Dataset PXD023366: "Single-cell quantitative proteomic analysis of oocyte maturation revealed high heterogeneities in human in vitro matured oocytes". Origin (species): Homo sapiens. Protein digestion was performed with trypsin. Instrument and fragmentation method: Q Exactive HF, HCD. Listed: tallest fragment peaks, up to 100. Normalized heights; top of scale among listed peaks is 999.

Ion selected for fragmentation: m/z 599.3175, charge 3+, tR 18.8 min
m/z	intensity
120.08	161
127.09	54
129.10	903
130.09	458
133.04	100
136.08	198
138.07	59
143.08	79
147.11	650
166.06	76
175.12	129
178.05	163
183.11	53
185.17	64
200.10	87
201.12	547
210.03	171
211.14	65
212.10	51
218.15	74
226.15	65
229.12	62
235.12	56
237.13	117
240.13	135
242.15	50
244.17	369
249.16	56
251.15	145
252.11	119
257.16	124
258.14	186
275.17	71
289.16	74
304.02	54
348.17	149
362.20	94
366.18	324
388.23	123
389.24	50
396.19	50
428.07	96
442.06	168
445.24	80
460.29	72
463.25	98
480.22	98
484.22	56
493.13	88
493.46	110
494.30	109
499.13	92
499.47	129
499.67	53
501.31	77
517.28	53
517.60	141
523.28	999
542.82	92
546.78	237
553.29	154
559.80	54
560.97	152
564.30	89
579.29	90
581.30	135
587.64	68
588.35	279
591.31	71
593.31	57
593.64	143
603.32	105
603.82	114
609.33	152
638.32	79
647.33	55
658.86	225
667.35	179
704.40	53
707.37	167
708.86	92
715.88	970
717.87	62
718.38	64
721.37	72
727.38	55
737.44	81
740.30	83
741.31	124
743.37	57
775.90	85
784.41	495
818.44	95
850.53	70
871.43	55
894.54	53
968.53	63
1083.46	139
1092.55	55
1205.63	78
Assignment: QLTRM[Oxidation]LADFLRC[Carbamidomethyl]QK
Match confidence: 0.90
Modified residues: oxidation on M5 and carbamidomethylation on C12 | Precursor error: +4.1 ppm | Bond coverage: 6 of 13 | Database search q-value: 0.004 | From protein: Regulation of nuclear pre-mRNA domain-containing protein 1A (RPRD1A, Q96P16) | Location: 239-252 | Species: Homo sapiens
Fragment ions: immonium F 120.08; y1-18 129.10; y1-17 130.09; immonium C(cam) 133.04; y1 147.11; b2 242.15; y2-18 257.16; y2-17 258.14; y2 275.17; b9^2 546.78; y4 591.31; p-18^3 593.31; p-17^3 593.64; b10^2 603.32; b10^2 iso1 603.82; y5 704.40; y11-18^2 718.38; y11^2 727.38; b9 1092.55; b10 1205.63